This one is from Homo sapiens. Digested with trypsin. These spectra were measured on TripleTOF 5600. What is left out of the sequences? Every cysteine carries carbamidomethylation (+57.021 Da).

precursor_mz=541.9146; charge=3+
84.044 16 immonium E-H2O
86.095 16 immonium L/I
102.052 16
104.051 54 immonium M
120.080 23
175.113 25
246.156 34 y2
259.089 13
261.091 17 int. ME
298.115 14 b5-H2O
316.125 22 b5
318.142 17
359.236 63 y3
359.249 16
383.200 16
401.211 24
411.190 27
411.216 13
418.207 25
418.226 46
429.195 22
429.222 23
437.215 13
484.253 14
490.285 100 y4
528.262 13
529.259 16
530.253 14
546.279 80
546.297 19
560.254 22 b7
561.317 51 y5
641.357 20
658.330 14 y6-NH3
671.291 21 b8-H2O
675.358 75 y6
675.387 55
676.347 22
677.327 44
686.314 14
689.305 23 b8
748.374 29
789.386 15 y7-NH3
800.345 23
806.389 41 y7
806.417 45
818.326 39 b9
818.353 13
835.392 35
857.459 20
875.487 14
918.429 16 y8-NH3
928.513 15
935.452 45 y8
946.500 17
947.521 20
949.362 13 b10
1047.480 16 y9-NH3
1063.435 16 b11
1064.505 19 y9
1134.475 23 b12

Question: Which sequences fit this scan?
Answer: SGGGGLMEEMNAMLAR
ID confidence: 0.99